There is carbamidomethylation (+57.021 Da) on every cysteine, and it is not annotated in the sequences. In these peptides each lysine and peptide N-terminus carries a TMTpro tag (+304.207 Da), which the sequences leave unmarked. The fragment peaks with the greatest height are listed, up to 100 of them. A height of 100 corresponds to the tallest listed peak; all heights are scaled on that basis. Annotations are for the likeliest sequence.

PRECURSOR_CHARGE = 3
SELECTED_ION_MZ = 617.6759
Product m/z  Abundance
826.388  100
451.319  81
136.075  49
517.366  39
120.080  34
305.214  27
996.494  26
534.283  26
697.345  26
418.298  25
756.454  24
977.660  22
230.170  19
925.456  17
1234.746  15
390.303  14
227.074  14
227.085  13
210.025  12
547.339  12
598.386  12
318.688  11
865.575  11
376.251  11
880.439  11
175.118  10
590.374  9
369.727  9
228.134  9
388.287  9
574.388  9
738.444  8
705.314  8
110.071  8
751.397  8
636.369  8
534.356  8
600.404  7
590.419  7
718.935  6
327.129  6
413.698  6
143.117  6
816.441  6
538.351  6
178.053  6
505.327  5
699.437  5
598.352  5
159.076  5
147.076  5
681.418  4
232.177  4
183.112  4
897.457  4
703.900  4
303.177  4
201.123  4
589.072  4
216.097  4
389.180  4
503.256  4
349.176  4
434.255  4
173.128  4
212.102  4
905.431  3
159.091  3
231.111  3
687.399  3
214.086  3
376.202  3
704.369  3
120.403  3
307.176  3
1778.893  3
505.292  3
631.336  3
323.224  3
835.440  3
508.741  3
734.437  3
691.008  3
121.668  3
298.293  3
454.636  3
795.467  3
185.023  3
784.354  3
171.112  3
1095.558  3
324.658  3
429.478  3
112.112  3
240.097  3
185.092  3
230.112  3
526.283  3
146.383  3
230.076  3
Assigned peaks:
451.319: y1
598.386: y2
699.437: y3
756.454: y4
534.283: b2
697.345: b3
826.388: b4
925.456: b5
996.494: b6
1095.558: b7
681.418: y3-H2O
738.444: y4-H2O
369.727: y4-H2O++
897.457: a5
143.117: int. VA-CO
159.076: int. GT
171.112: int. VA
228.134: int. AVG
120.080: Imm-F
136.075: Imm-Y
305.214: intact tag
Leading candidate: NDYEVAVGTFK, very strong
Modifications: only the fixed ones; Calculated mass: 1850.0071 Da; Mass error: -0.7 ppm; Explained intensity: 48%; Measured neutral mass: 1850.006 Da; Order not shown by the fragments: N1-D2

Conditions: The protein sample was treated with trypsin for digestion. Data acquired on Orbitrap Exploris 480. Note that fragments of known charge are reported as if singly charged.